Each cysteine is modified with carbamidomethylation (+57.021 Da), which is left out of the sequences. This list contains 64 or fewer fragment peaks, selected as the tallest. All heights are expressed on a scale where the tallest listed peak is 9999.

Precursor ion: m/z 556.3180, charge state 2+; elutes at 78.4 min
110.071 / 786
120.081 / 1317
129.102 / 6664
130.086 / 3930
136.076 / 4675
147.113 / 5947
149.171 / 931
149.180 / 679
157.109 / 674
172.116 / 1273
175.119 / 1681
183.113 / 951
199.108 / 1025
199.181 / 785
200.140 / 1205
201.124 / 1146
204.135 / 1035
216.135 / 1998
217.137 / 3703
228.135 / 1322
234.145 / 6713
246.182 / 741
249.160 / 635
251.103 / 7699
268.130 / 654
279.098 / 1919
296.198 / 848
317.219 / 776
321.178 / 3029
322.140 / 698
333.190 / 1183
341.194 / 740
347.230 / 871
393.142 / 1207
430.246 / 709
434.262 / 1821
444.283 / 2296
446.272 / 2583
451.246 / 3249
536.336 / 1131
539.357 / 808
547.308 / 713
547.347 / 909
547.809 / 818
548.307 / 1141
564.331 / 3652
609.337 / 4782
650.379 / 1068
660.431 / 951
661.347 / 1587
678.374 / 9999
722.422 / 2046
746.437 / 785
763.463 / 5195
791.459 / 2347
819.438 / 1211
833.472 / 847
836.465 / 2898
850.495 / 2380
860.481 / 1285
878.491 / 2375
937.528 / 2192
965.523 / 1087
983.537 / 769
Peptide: RFFLNLSSK
Chance of being right: 0.99
Precursor error: +2.6 ppm | Share of listed intensity explained: 57% | Cleavages seen: 6 of 8 | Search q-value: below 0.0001 | Organism: Fusobacterium nucleatum | Precursor neutral mass: 1110.621 Da | Residues the ladder does not order: R1-F3
Fragment annotation:
110.071 / 786 <?>
120.081 / 1317 <immonium F>
129.102 / 6664 <y1-H2O>
130.086 / 3930 <y1-NH3>
136.076 / 4675 <?>
147.113 / 5947 <y1>
149.171 / 931 <?>
149.180 / 679 <?>
157.109 / 674 <?>
172.116 / 1273 <?>
175.119 / 1681 <?>
183.113 / 951 <internal LS-H2O>
199.108 / 1025 <?>
199.181 / 785 <?>
200.140 / 1205 <internal LN-CO>
201.124 / 1146 <internal LS>
204.135 / 1035 <?>
216.135 / 1998 <y2-H2O>
217.137 / 3703 <?>
228.135 / 1322 <internal LN>
234.145 / 6713 <y2>
246.182 / 741 <?>
249.160 / 635 <?>
251.103 / 7699 <?>
268.130 / 654 <?>
279.098 / 1919 <?>
296.198 / 848 <?>
317.219 / 776 <?>
321.178 / 3029 <y3>
322.140 / 698 <?>
333.190 / 1183 <?>
341.194 / 740 <?>
347.230 / 871 <?>
393.142 / 1207 <?>
430.246 / 709 <?>
434.262 / 1821 <y4>
444.283 / 2296 <?>
446.272 / 2583 <?>
451.246 / 3249 <b3>
536.336 / 1131 <a4>
539.357 / 808 <?>
547.308 / 713 <precursor-H2O++>
547.347 / 909 <?>
547.809 / 818 <precursor-NH3++>
548.307 / 1141 <y5>
564.331 / 3652 <b4>
609.337 / 4782 <?>
650.379 / 1068 <a5>
660.431 / 951 <?>
661.347 / 1587 <b5-NH3>
678.374 / 9999 <b5>
722.422 / 2046 <?>
746.437 / 785 <?>
763.463 / 5195 <a6>
791.459 / 2347 <b6>
819.438 / 1211 <?>
833.472 / 847 <?>
836.465 / 2898 <?>
850.495 / 2380 <a7>
860.481 / 1285 <b7-H2O>
878.491 / 2375 <b7>
937.528 / 2192 <a8>
965.523 / 1087 <b8>
983.537 / 769 <?>

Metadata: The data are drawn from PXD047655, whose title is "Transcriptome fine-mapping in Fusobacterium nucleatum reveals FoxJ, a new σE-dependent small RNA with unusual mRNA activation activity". Sample source (organism): Fusobacterium nucleatum subsp. nucleatum ATCC 23726. Recorded for this sample: strain: ATCC 23726; material: cells; genome: NZ_CP028109.1. Proteins were proteolysed with trypsin. Fragmentation was carried out by HCD, with Orbitrap Fusion as the instrument.